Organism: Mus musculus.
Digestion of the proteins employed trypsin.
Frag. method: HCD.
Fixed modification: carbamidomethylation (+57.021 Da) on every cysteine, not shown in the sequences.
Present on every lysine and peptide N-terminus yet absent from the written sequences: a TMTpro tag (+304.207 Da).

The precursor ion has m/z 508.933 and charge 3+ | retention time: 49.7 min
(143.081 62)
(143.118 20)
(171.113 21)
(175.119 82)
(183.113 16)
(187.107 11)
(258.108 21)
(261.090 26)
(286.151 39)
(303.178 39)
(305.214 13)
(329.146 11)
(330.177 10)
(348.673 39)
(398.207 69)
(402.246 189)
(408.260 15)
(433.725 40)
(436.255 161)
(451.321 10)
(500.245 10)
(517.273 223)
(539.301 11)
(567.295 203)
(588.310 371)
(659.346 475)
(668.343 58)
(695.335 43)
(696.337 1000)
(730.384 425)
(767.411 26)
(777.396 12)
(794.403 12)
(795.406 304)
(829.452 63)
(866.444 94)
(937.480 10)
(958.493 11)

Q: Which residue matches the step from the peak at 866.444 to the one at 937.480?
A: Between the peaks lies a gap of 71.036, matching alanine (A), for which the residue mass is 71.037.

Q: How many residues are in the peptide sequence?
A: 11 amino acid residues.

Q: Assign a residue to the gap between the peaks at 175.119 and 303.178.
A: The peaks are 128.059 apart, matching glutamine (Q) with residue mass 128.059.

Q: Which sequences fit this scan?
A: MMEVAAADVQR - very high

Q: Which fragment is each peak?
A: 143.08 int. AA, 143.12 int. VA-CO, 171.11 int. VA, 175.12 y1, 258.11 int. AAD, 261.09 int. ME, 286.15 y2-NH3, 303.18 y2, 305.21 intact tag, 329.15 int. AAAD, 330.18 y6++, 402.25 y3, 408.26 a1, 436.26 b1, 500.25 y4-NH3, 517.27 y4, 539.30 a2, 567.30 b2, 588.31 y5, 659.35 y6, 668.34 a3, 696.34 b3, 730.38 y7, 767.41 a4, 777.40 b4-H2O, 795.41 b4, 829.45 y8, 866.44 b5, 937.48 b6, 958.49 y9